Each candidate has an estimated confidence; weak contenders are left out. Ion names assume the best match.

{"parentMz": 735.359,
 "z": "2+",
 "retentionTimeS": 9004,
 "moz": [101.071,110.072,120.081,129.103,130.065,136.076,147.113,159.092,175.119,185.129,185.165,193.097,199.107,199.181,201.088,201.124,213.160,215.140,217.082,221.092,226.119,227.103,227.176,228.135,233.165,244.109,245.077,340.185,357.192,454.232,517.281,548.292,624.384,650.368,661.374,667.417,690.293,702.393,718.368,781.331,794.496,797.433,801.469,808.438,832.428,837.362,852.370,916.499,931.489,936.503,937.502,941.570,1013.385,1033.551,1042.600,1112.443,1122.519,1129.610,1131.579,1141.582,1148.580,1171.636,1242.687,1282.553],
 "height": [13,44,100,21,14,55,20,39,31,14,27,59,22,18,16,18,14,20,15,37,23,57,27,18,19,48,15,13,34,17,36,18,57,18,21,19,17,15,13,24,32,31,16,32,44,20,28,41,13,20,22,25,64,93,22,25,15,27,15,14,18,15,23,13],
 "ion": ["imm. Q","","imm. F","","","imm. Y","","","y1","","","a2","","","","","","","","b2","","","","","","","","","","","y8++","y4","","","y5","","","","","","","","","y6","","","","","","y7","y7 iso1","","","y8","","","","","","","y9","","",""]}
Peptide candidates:
#1 GYTDPQFIELMR [99%]
PTMs: none | Calculated monoisotopic mass: 1468.7021 Da | Explained intensity: 31% | Backbone bonds with an ion: 8 of 11 | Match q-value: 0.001 | Protein match: Citrate synthase (CS, A0A8V1A0Y3) | Species: Gallus gallus | Neutral mass: 1468.703 Da | Specificity: one end was not made by the enzyme | Stretches of unproven order: G1-Y2, E9-M11

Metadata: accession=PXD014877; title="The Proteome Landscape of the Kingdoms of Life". Recorded for this sample: organism: Gallus gallus; fraction: high-pH fraction 7. The proteins were cleaved with trypsin. Fragmentation by HCD; spectra measured on Q Exactive.